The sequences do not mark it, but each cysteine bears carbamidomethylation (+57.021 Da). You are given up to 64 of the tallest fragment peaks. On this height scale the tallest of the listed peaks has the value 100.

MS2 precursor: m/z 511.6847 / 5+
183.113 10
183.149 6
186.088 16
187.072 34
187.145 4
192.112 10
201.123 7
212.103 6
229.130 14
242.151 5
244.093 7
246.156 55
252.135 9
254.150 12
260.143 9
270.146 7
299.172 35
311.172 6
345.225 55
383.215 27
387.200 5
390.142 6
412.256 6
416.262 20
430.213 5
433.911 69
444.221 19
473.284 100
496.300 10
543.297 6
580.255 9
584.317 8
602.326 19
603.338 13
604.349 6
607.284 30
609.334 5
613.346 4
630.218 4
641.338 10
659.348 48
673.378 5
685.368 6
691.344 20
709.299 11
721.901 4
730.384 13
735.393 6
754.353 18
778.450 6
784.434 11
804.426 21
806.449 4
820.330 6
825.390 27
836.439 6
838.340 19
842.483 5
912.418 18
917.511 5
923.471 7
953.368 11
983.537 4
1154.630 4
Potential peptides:
1. IGQIMKPNTPHKPLPATAGEGAVAR, probability 99%
Mods: none
Formula: C112H188N34O32S
Error: +0.8 ppm
Bond coverage: 14 of 24
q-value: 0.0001
Protein match: Succinate dehydrogenase [ubiquinone] flavoprotein subunit, mitochondrial (CHLRE_14g619133v5, A8HP06)
Taxon: Chlamydomonas reinhardtii
Measured neutral mass: 2553.387 Da
Residues whose order the peaks leave open: I1-Q3, K6-T9, P10-K12, P15-T17, A24-R25
Marked peaks: 473.284 = y5, 345.225 = y3, 246.156 = y2, 659.348 = y7, 299.172 = b3, 187.072 = int GE, 416.262 = y4, 602.326 = y6, 186.088 = int GQ, 229.130 = y2-NH3, 730.384 = y8, 641.338 = y7-H2O, 252.135 = int PAT-H2O, 260.143 = int MK, 584.317 = y6-H2O, 244.093 = int GEG, 270.146 = int PAT, 212.103 = int PN, 778.450 = b14^2, 412.256 = b4, 543.297 = b5, 673.378 = b12^2, 242.151 = int QI, 430.213 = int GQIM, 983.537 = b9, 721.901 = b13^2

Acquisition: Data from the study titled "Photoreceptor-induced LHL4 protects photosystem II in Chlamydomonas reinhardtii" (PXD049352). The sample was sourced from Chlamydomonas reinhardtii. Cleaved with trypsin. The peptides were measured on Orbitrap Exploris 480.